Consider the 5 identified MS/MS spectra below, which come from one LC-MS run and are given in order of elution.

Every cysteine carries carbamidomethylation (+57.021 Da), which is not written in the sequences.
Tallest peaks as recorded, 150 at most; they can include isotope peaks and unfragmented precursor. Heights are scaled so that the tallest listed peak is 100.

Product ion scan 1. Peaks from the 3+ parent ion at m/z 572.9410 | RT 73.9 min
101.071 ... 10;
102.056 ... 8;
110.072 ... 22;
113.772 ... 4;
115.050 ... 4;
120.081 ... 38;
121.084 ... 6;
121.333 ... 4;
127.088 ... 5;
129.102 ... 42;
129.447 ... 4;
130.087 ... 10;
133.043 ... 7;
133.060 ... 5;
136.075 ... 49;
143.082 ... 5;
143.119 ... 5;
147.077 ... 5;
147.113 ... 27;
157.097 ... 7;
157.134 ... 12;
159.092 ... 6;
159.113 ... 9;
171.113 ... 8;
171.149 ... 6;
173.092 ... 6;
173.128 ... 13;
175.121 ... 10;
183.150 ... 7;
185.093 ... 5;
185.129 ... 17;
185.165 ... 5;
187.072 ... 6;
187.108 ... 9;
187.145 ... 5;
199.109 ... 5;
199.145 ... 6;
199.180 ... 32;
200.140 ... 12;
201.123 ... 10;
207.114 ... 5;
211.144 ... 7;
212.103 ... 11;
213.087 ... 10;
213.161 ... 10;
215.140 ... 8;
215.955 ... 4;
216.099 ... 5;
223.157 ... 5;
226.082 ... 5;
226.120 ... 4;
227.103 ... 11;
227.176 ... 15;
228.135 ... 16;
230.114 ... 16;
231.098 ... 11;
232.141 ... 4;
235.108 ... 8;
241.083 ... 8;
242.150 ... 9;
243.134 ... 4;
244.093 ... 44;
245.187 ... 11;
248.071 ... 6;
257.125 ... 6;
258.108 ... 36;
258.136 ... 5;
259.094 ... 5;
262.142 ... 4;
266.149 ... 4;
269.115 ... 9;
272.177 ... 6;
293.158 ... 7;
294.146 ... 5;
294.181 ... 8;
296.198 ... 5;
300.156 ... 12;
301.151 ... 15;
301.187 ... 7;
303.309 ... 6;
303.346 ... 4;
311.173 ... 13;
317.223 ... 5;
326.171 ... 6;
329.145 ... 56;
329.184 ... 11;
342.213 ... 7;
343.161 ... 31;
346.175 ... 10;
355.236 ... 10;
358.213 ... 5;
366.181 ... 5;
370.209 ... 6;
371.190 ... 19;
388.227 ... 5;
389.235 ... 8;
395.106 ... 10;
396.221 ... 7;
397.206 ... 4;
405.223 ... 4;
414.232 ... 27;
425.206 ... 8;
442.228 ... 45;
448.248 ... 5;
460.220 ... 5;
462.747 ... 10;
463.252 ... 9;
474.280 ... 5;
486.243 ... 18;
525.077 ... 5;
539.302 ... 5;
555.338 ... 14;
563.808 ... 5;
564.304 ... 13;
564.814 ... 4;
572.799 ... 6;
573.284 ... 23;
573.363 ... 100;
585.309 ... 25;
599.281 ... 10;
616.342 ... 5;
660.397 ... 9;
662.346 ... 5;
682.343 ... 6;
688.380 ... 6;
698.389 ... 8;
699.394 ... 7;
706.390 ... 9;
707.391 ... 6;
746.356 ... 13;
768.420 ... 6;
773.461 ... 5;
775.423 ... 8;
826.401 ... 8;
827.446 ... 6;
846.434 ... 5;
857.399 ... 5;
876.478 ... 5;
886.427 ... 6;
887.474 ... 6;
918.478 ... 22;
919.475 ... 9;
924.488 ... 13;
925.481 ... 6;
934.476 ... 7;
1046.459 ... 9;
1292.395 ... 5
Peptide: CSM(ox)LGLDPEIVSHSR (fairly high)
PTMs: oxidation on M3
Chemical formula: C70H117N21O25S2
Theoretical neutral mass: 1715.7971 Da
Residues whose order the peaks leave open: C1-S2, L4-D7, S12-S14
Peak identities: [(585.309, "y5"), (110.072, "imm. H"), (486.243, "y4"), (924.488, "y8"), (462.747, "y8^2"), (395.106, "b3"), (175.121, "y1"), (463.252, "y8^2 isotope"), (102.056, "imm. E"), (698.389, "y6"), (235.108, "y4-17^2"), (699.394, "y6 isotope"), (293.158, "y5^2"), (133.043, "a1"), (248.071, "b2"), (827.446, "y7")]

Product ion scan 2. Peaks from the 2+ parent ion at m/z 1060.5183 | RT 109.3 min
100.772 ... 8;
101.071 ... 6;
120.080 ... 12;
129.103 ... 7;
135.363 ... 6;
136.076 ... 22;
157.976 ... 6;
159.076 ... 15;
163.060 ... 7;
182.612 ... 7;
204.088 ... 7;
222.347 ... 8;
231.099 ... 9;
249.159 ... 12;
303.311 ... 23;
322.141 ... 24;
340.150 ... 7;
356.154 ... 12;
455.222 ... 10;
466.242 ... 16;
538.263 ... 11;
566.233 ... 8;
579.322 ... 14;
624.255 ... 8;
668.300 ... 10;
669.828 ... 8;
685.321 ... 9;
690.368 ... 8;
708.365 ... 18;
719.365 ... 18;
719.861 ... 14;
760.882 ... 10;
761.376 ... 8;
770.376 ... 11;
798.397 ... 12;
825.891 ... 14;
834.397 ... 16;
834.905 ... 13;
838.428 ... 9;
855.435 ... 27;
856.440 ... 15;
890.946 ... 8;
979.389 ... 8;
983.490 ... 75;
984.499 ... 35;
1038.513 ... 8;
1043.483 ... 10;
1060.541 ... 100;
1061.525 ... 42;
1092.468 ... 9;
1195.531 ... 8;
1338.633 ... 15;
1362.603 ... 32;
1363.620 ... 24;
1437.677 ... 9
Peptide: SGAHLLEFQPSGNVTELYGT (fairly high)
PTMs: none
Chemical formula: C94H142N24O32
Theoretical neutral mass: 2119.0222 Da
Residues whose order the peaks leave open: S1-L5, P10-N13, T15-E16, Y18-T20
Peak identities: [(983.490, "b9"), (984.499, "b9 isotope"), (855.435, "b8"), (322.141, "y3-18"), (136.076, "imm. Y"), (708.365, "b7"), (719.365, "b14^2"), (466.242, "b5"), (834.397, "b16^2"), (856.440, "b8 isotope"), (1338.633, "b13"), (159.076, "y2-18"), (719.861, "b14^2 isotope"), (579.322, "b6"), (825.891, "b16-17^2"), (834.905, "b16^2 isotope"), (356.154, "int(PSGN)"), (120.080, "imm. F"), (455.222, "int(PSGNV)"), (760.882, "b15-18^2"), (231.099, "int(TE)"), (890.946, "b17^2"), (690.368, "b7-18"), (669.828, "b13^2"), (340.150, "y3"), (101.071, "imm. Q")]

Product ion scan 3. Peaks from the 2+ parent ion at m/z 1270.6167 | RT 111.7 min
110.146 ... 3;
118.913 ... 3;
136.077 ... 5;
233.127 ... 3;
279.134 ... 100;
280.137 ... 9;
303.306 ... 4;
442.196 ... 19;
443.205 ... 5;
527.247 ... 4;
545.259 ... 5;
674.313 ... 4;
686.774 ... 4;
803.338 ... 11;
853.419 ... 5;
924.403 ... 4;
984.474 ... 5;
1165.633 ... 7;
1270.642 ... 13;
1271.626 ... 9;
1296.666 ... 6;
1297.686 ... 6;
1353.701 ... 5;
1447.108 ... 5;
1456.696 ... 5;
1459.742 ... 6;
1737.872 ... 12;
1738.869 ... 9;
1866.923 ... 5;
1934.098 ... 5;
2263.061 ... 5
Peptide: AGSSELEEPIAIRPTSETVMYPY (fairly high)
PTMs: none
Chemical formula: C112H174N26O39S
Theoretical neutral mass: 2539.2152 Da
Residues whose order the peaks leave open: A1-L6, P9-A11, I12-R13, P14-M20, P22-Y23
Peak identities: [(279.134, "y2"), (442.196, "y3"), (1737.872, "y15"), (803.338, "b8"), (1738.869, "y15 isotope"), (280.137, "y2 isotope"), (136.077, "imm. Y"), (1353.701, "b13"), (1456.696, "y12"), (1866.923, "y16"), (545.259, "b6"), (527.247, "b6-18")]

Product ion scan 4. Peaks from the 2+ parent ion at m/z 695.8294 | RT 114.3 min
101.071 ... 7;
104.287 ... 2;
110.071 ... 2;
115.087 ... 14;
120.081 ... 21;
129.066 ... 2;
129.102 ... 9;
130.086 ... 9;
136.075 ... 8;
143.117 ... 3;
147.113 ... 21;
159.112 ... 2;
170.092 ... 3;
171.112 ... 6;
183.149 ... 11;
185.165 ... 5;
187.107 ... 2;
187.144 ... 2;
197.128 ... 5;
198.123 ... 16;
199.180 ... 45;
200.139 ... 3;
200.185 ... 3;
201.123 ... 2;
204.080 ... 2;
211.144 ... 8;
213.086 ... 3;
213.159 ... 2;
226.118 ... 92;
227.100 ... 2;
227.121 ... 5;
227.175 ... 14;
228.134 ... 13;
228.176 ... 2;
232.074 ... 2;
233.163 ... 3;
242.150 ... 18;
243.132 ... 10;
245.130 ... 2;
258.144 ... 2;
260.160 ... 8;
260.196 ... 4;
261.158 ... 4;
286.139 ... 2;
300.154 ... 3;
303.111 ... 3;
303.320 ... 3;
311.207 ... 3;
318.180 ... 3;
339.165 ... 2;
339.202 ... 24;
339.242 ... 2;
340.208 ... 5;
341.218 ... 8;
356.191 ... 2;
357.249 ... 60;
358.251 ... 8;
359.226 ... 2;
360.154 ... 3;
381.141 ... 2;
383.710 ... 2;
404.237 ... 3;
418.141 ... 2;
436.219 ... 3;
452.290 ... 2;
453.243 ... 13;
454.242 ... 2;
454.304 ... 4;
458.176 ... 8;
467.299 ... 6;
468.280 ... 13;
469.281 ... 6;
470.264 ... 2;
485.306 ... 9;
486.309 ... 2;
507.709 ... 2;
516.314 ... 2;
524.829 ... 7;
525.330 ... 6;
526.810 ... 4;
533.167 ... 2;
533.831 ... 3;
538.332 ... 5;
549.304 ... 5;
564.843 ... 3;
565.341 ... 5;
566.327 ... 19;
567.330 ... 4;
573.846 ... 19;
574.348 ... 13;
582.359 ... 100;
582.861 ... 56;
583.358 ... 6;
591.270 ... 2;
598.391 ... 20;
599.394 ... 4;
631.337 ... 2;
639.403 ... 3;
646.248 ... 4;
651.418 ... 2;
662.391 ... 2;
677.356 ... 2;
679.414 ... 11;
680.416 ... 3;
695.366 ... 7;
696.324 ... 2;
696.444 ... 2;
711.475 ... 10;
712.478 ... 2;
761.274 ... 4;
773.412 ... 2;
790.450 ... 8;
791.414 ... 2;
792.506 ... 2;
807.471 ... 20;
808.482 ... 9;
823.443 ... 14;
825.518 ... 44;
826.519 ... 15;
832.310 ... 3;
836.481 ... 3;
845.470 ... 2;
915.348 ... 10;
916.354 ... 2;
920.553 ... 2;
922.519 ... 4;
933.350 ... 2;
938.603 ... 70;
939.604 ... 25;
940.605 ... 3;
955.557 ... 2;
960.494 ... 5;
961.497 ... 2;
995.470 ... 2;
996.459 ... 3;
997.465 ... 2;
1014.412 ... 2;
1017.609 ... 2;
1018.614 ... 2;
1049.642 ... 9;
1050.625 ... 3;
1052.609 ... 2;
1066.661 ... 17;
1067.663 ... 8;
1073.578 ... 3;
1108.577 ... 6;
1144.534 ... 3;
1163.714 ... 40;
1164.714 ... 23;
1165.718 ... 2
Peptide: CAADDLDATVVQL (fairly high)
PTMs: only the fixed ones
Chemical formula: C57H95N15O23S
Theoretical neutral mass: 1389.6446 Da
Residues whose order the peaks leave open: C1-A2, T9-V10, Q12-L13
Peak identities: [(242.150, "y2-18"), (915.348, "b9-18"), (243.132, "y2-17"), (260.160, "y2"), (341.218, "y3-18"), (101.071, "imm. Q"), (761.274, "b7"), (646.248, "b6"), (832.310, "b8"), (303.111, "b3"), (232.074, "b2"), (916.354, "b9-18 isotope"), (418.141, "b4"), (533.167, "b5"), (1014.412, "b10-18"), (359.226, "y3"), (204.080, "a2")]

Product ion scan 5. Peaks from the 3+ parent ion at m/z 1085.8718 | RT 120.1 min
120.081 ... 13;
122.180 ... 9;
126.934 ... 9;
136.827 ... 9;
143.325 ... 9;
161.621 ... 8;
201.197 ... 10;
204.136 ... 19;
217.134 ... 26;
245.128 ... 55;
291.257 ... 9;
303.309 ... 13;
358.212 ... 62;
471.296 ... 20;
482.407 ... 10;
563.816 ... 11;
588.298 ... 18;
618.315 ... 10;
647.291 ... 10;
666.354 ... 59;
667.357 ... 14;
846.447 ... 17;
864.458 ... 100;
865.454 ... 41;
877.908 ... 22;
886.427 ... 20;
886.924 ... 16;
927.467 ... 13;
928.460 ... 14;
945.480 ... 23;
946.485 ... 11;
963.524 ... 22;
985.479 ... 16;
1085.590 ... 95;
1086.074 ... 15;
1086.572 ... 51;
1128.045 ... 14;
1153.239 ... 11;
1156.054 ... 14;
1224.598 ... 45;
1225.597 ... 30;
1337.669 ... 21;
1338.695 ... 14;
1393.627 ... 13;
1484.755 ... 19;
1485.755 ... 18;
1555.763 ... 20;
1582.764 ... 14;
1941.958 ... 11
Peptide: PFLLSMANAGPNTNGSQAFITCVPTPHLDGK (fairly high)
PTMs: only the fixed ones
Chemical formula: C143H223N39O44S2
Theoretical neutral mass: 3254.5853 Da
Residues whose order the peaks leave open: P1-F2, S5-A9, G10-T13, N14-Q17, T21-C22, P24-T25, P26-D29, G30-K31
Peak identities: [(864.458, "y8"), (358.212, "b3"), (666.354, "y6"), (245.128, "b2"), (1224.598, "y11"), (865.454, "y8 isotope"), (1225.597, "y11 isotope"), (217.134, "a2"), (945.480, "b9"), (963.524, "y9"), (1337.669, "y12"), (471.296, "b4"), (1555.763, "y14"), (1484.755, "y13"), (204.136, "y2"), (1485.755, "y13 isotope"), (846.447, "y8-18"), (985.479, "b10-17"), (667.357, "y6 isotope"), (928.460, "b9-17"), (1156.054, "y22^2"), (120.081, "imm. F"), (927.467, "b9-18"), (1941.958, "y18"), (946.485, "b9 isotope")]

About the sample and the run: The sample was digested using trypsin. Dissociation method: HCD.